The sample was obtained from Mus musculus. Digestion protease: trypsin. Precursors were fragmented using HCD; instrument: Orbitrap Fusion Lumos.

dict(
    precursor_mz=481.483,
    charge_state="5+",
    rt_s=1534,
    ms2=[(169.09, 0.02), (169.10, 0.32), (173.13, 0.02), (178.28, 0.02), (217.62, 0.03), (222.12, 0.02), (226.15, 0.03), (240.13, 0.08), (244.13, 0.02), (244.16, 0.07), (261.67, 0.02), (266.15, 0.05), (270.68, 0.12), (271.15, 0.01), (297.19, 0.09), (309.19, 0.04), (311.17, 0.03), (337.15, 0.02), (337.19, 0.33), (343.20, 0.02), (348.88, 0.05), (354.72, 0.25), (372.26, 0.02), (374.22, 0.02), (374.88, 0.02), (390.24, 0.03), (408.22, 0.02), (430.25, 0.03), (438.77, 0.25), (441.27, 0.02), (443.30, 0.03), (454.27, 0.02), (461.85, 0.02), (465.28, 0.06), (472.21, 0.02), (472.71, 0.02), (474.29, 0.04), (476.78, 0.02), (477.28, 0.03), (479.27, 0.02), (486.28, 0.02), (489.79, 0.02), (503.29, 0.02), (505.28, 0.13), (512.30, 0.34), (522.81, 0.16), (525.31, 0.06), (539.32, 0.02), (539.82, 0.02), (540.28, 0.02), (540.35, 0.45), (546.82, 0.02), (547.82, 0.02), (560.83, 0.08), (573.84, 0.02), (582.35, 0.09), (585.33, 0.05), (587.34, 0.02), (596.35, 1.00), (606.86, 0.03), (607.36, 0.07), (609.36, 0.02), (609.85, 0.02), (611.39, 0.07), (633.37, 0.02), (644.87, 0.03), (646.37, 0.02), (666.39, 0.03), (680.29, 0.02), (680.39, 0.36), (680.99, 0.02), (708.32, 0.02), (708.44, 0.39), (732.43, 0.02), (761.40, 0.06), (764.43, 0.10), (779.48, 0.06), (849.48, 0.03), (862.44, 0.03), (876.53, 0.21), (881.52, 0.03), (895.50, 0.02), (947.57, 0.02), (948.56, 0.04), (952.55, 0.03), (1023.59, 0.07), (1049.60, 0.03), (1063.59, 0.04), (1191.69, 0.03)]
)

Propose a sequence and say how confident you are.
KDVK[GG]KPAAAPAPAPAPAPAPAKPK
Conf.: fairly high
Not ruled out: KDVKK[GG]PAAAPAPAPAPAPAPAKPK, very low

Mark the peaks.
169.10 (int. PA); 226.15 (y2-18); 240.13 (int. PAA); 244.13 (b2); 244.16 (y2); 266.15 (int. PAP); 270.68 (y5(2+)); 297.19 (int. KPA); 311.17 (int. PAAA); 337.19 (int. APAP); 343.20 (b3); 348.88 (y11(3+)); 354.72 (y7(2+)); 372.26 (y3); 374.22 (b10(3+)); 390.24 (y8(2+)); 408.22 (int. PAAAP); 430.25 (b12(3+)); 438.77 (y9(2+)); 441.27 (b7(2+)); 443.30 (y4); 465.28 (int. PAPAK); 474.29 (y10(2+)); 476.78 (b8(2+)); 486.28 (b14(3+)); 503.29 (b9-18(2+)); 505.28 (int. PAPAPA); 512.30 (b9(2+)); 522.81 (y11(2+)); 540.35 (y5); 560.83 (b10(2+)); 585.33 (b4); 587.34 (b11-18(2+)); 596.35 (b11(2+)); 606.86 (y13(2+)); 611.39 (y6); 644.87 (b12(2+)); 680.39 (b13(2+)); 708.44 (y7); 764.43 (b15(2+)); 779.48 (y8); 876.53 (y9); 881.52 (b7); 947.57 (y10); 952.55 (b8); 1023.59 (b9); 1191.69 (b11)

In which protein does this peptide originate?
Myosin light chain 1/3, skeletal muscle isoform (Myl1, P05977), residues 5 to 28.

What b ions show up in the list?
b2, b3, b4, b7, b8, b9, b10, b11, b12, b13, b14 and b15.

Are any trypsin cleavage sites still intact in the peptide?
The number of missed sites is 1: after K1.

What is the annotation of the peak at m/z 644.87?
m/z 644.87 represents b12(2+), namely the first 12 residues (KDVKKPAAAPAP), charge 2+.